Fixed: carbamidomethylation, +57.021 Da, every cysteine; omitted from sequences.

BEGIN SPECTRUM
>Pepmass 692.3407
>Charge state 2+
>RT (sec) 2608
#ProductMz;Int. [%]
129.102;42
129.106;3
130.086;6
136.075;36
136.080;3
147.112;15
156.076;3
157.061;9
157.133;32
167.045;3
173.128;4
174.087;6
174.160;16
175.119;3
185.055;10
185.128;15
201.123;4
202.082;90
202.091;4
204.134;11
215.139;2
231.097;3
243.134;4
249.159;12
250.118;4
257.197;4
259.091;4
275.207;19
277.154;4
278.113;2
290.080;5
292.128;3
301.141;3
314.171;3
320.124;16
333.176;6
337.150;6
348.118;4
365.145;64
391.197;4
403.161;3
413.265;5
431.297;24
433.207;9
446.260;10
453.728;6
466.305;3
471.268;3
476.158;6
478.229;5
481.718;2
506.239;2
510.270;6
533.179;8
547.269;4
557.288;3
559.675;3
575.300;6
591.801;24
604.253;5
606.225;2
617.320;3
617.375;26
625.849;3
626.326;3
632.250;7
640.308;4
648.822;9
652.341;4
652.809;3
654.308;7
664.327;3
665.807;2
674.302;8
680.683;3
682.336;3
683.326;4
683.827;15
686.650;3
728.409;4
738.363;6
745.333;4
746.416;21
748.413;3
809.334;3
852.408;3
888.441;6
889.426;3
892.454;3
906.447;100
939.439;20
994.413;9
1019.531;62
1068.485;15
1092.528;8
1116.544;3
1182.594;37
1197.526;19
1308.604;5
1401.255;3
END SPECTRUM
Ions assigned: 147.112 = y1 | 275.207 = y2 | 431.297 = y4 | 617.375 = y5 | 746.416 = y6 | 906.447 = y7 | 453.728 = y7 2+ | 1019.531 = y8 | 510.270 = y8 2+ | 1182.594 = y9 | 591.801 = y9 2+ | 648.822 = y10 2+ | 202.082 = b2 | 365.145 = b3 | 478.229 = b4 | 129.102 = y1-H2O | 130.086 = y1-NH3 | 257.197 = y2-H2O | 728.409 = y6-H2O | 888.441 = y7-H2O | 889.426 = y7-NH3 | 640.308 = y10-NH3 2+ | 185.055 = b2-NH3 | 348.118 = b3-NH3 | 174.087 = a2 | 337.150 = a3 | 683.326 = precursor-H2O 2+ | 683.827 = precursor-NH3 2+ | 249.159 = internal YL-CO | 250.118 = internal NY-CO | 277.154 = internal YL | 278.113 = internal NY | 290.080 = internal CE | 391.197 = internal NYL | 403.161 = internal LCE | 471.268 = internal WGVK | 476.158 = internal CEW | 533.179 = internal CEWG | 136.075 = imm. Y
Suggested sequence: SNYLCEWGVKK - almost certain, 99%
Mods: only the fixed ones
Formula: C62H94N16O18S
Calculated monoisotopic mass: 1382.6653 Da
Precursor mass error: +1.1 ppm
Intensity explained: 66%
Source protein: Secreted beta-glucosidase SUN41 (SUN41, Q59NP5)
Residues: 249-259
Taxon: Candida albicans
Stretches of unproven order: G8-V9
Likely co-fragmented peptide: ALEESNYELEGK (2+, m/z 691.33): 185.128 = b2 | 204.134 = y2 | 314.171 = b3 | 333.176 = y3 | 446.260 = y4 | 575.300 = y5 | 738.363 = y6 | 852.408 = y7 | 939.439 = y8 | 1068.485 = y9 | 1197.526 = y10

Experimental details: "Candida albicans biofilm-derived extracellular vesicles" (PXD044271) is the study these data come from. The sample analysed here came from Candida albicans. Proteomic identification of proteins carried by extracellular vesicles isolated from 48-h biofilms of Candida albicans, used to study the vesicles' roles in caspofungin tolerance, biofilm detachment and proteolytic activity. The deposited run covers vesicles from strain SC5314. Conditions of this sample: strain: SC5314; material: biofilm-derived extracellular vesicles; medium: RPMI 1640 with HEPES; time: 48 h biofilm growth. Proteolysis was carried out with trypsin. For these measurements the instrument was Q Exactive HF.